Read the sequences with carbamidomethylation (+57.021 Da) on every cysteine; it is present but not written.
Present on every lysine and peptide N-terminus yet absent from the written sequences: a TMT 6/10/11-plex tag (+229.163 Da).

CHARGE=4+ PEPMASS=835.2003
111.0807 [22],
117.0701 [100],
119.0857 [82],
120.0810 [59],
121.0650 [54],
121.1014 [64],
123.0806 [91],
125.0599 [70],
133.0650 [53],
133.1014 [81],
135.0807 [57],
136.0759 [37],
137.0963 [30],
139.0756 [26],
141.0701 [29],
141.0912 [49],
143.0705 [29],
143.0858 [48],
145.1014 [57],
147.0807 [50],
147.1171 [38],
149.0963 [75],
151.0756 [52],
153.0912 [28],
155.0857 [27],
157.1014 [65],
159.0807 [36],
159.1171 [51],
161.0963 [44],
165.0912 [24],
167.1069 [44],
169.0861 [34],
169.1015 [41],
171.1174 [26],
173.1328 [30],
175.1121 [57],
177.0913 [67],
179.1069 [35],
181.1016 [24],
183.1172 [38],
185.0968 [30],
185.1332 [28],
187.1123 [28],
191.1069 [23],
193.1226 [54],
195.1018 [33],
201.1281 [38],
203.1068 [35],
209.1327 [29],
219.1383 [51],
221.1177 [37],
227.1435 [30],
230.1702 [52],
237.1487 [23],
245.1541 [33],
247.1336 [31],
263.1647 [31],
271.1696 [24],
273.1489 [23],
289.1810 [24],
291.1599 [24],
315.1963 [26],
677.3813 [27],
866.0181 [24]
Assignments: 677.3813 b4, 120.0810 Imm-F, 136.0759 Imm-Y, 230.1702 cleaved tag
What it could be:
* YGVQLSQIQSVISGFEAQLSDVRADIER | 0.60
* VSGARM[Oxidation]HAAYIRPGGVHQMLTNNRIWR isolated at M+1 | 0.10
The fragments do not clearly separate these candidates.
Neutral mass: 3336.772 Da

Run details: Taxon: Mus musculus. enzyme=trypsin. These are HCD spectra acquired on Orbitrap Exploris 240.